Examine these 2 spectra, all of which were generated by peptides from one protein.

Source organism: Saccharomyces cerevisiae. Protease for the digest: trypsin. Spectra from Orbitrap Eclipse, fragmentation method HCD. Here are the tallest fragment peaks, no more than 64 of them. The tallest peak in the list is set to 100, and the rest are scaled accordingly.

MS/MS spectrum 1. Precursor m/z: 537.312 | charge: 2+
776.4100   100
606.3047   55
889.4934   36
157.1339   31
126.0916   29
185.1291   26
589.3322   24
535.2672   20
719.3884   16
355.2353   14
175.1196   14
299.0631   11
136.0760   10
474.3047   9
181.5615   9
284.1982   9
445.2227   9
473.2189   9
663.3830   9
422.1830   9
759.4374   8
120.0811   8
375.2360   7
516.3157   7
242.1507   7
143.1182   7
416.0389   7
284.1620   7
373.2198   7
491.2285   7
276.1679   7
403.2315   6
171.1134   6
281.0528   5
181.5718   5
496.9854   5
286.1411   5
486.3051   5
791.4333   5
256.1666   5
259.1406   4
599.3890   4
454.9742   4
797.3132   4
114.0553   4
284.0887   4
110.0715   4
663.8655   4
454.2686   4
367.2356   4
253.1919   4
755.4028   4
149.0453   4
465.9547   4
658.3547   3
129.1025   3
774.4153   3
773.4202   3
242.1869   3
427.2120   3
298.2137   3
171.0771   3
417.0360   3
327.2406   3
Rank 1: ALIGIALC(cam)SR
Conf.: 99%
Peak annotations:
internal IG-CO: 143.12
a2: 157.13
internal IG: 171.11
y1: 175.12
b2: 185.13
internal GIA: 242.15
internal LIG: 284.20
b3: 298.21
a4: 327.24
b4: 355.24
y3: 422.18
y4: 535.27
y5: 606.30
y6: 719.39
y7: 776.41
y8: 889.49

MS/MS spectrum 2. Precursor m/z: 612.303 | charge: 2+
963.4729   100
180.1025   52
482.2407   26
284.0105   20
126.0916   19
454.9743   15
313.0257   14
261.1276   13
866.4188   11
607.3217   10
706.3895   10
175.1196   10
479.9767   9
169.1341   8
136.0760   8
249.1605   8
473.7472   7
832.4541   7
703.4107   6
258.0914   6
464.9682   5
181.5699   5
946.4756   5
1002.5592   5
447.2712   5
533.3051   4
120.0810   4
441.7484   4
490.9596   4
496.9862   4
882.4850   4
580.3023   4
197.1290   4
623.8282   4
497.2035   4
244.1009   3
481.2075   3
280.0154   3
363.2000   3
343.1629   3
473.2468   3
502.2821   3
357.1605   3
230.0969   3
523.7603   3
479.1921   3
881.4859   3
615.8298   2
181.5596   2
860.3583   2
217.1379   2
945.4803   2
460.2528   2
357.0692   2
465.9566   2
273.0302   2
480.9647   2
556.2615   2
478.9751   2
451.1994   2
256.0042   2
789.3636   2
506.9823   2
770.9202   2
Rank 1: IM(ox)PC(cam)VFK(ac)DR
Conf.: 99%
Peak annotations:
immonium F: 120.08
immonium K(ac)-NH3: 126.09
y1: 175.12
b2-CH4SO: 197.13
b2: 261.13
internal PC(cam)V: 357.16
y3: 460.25
y7++: 482.24
precursor-CH4SO++: 580.30
y4: 607.32
y5: 706.39
internal PC(cam)VFK(ac)D: 789.36
y6: 866.42
y7: 963.47

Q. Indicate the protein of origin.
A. Retrograde regulation protein 2 (RTG2, P32608).

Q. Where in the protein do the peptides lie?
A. IMPCVFKDR (43-51), ALIGIALCSR (433-442).

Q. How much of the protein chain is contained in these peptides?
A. 19 of the 588 residues, or 3%.